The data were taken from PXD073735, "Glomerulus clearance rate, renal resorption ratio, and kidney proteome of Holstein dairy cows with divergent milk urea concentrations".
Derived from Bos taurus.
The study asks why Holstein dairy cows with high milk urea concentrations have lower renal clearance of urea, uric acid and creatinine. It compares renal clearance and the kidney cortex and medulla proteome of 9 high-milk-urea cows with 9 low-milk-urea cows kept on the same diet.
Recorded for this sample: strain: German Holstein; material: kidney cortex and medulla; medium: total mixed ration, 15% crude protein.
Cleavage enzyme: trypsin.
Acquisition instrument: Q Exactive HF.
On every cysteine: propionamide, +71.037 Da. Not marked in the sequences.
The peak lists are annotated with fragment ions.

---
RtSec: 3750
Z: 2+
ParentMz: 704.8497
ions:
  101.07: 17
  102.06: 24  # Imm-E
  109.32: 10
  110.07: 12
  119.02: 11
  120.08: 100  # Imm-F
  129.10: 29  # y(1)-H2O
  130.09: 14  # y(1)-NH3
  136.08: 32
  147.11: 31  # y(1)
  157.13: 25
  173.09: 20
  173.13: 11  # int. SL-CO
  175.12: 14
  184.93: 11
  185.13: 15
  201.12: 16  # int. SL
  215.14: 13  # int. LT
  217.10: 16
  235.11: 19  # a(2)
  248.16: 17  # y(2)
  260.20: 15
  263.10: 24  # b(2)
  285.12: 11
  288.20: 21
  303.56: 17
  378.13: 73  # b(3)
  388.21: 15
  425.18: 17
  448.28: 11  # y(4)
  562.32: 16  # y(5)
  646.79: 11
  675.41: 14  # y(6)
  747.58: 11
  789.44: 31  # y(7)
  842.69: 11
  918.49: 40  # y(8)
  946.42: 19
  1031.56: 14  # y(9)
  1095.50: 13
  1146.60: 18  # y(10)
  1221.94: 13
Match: FDDLENLNSLTK (confidence 99%)
Modifications: none | Elemental formula: C61H97N15O23 | Monoisotopic mass: 1407.6882 Da | Error: -2.4 ppm | Matched intensity: 59% | Bond coverage: 9 of 11 | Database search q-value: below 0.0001 | From protein: InaD-like protein (PATJ, A0A3Q1MW68) | Stretches of unproven order: F1-D2, S9-L10